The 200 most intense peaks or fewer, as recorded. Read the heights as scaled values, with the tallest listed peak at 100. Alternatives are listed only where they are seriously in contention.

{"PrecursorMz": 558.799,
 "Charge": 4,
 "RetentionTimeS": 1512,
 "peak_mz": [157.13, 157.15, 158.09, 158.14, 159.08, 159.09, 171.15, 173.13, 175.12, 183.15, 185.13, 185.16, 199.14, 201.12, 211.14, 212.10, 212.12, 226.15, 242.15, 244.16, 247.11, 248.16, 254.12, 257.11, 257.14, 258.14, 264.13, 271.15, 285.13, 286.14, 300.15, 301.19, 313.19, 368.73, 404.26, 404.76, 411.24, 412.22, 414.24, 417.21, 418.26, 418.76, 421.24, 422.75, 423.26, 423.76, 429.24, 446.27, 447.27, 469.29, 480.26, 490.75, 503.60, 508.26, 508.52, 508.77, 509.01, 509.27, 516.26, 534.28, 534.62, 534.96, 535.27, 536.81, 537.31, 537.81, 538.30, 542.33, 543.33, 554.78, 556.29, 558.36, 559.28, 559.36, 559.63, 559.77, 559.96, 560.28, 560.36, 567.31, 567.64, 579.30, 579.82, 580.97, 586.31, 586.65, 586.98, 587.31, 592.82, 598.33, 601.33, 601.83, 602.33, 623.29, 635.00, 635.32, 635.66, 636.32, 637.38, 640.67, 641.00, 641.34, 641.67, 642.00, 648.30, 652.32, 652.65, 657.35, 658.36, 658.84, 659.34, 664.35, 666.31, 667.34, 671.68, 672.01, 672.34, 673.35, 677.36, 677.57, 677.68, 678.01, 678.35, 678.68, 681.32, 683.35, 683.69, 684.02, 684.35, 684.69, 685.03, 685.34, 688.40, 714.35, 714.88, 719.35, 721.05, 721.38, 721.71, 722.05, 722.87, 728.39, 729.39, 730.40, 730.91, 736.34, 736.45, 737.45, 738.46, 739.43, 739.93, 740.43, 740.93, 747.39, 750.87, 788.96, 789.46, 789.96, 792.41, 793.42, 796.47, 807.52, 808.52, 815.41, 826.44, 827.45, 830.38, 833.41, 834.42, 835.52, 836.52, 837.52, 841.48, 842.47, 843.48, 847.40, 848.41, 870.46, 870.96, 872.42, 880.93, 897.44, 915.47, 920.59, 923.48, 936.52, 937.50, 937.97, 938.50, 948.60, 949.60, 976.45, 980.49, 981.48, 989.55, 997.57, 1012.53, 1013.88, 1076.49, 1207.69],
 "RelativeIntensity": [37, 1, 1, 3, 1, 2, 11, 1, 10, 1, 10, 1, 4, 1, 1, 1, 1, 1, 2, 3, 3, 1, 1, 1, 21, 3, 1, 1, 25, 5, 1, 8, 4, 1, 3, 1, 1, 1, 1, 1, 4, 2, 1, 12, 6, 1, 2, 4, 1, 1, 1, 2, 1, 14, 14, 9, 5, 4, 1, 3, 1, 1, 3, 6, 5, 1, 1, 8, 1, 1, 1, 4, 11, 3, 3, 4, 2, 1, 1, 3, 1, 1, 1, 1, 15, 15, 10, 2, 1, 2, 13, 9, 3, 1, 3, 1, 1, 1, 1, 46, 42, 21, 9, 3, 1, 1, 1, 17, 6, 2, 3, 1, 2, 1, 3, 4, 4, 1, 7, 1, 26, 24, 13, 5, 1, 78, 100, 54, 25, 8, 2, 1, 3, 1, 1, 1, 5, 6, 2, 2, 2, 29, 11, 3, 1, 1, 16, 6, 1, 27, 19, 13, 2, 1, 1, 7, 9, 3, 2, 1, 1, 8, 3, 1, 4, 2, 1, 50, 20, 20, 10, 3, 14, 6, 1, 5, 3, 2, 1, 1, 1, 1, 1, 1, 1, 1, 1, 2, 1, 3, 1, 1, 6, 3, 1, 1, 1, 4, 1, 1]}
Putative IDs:
#1 AIQYGVRQDELDREIASLR	99%
Modified residues: none | Molecular formula: C95H158N30O32 | Monoisotopic mass: 2231.1658 Da | Bonds covered: 15 of 18 | Organism: Caulobacter vibrioides | Stretches of unproven order: E14-I15, A16-L18
Annotated peaks: 683.69 (y(17)+++ iso1) | 683.35 (y(17)+++) | 684.02 (y(17)+++ iso2) | 640.67 (y(16)+++) | 641.00 (y(16)+++ iso1) | 157.13 (a(2)) | 684.35 (y(17)+++ iso3) | 641.34 (y(16)+++ iso2) | 586.31 (y(15)+++) | 586.65 (y(15)+++ iso1) | 601.33 (y(10)++) | 422.75 (y(7)++) | 185.13 (b(2)) | 586.98 (y(15)+++ iso2) | 175.12 (y(1)) | 641.67 (y(16)+++ iso3) | 601.83 (y(10)++ iso1) | 542.33 (y(5)-NH3) | 721.38 (y(18)+++ iso1) | 536.81 (y(9)++) | 423.26 (y(7)++ iso1) | 721.05 (y(18)+++) | 537.31 (y(9)++ iso1) | 446.27 (y(4)) | 313.19 (b(3)) | 659.34 (y(11)++ iso1) | 158.14 (a(2) iso1) | 567.31 (y(14)+++) | 602.33 (y(10)++ iso2) | 688.40 (y(6)) | 534.28 (y(13)+++) | 429.24 (y(4)-NH3) | 792.41 (y(13)-NH3++) | 722.87 (y(12)++) | 658.84 (y(11)++) | 722.05 (y(18)+++ iso3) | 587.31 (y(15)+++ iso3) | 870.46 (y(15)-NH3++) | 721.71 (y(18)+++ iso2) | 543.33 (y(5)-NH3 iso1) | 714.35 (y(12)-NH3++) | 870.96 (y(15)-NH3++ iso1) | 423.76 (y(7)++ iso2) | 567.64 (y(14)+++ iso1) | 592.82 (y(10)-NH3++) | 537.81 (y(9)++ iso2) | 534.62 (y(13)+++ iso1) | 480.26 (y(8)++) | 158.09 (y(1)-NH3) | 414.24 (y(7)-NH3++)

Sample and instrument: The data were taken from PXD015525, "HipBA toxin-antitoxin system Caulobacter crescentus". The biological source of the sample is Caulobacter vibrioides NA1000. Sample details: strain: NA1000; material: cells; genotype: wild type; time: exponential phase; medium: PYE; extract: SCX fraction, IMAC phosphopeptide enrichment. The proteins were cleaved with trypsin. Peptides were fragmented with HCD and the spectra were recorded on Q Exactive.